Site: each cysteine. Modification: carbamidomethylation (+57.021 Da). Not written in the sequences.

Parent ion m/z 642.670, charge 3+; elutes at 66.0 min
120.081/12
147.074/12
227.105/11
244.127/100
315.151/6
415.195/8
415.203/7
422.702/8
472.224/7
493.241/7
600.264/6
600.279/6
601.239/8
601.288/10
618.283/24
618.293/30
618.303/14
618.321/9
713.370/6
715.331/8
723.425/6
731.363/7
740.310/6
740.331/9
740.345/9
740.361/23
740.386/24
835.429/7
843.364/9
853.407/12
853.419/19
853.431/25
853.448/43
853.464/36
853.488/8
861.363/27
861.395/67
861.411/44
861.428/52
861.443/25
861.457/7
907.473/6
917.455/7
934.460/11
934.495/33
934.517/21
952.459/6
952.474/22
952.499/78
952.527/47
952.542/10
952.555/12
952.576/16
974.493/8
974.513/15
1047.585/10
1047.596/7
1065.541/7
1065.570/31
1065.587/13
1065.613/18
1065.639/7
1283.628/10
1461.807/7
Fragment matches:
ion	m/z
y1	147.074
y2	244.127
y8	861.411
y9	974.493
b7	740.361
b8	853.448
b9	952.499
b10	1065.587
y2-NH3	227.105
b8-H2O	835.429
b9-H2O	934.495
b10-H2O	1047.585
int(PSFTNA)	618.283
imm. F	120.081
Possible sequences: {"QTIEPNGLVLPSFTNAPQ": "fairly confident"}
PTMs: none
Calculated mass: 1924.9894 Da
Matched intensity: 36%
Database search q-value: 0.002
Cleavage: one end was not made by the enzyme
Order not shown by the fragments: Q1-G7, P11-A16

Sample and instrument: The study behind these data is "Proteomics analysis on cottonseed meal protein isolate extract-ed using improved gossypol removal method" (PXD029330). Species of origin: Gossypium hirsutum. Sample conditions: material: cottonseed meal protein isolate; treatment: gossypol removal (phosphoric acid in ethanol). Digest: trypsin. The data come from TripleTOF 6600.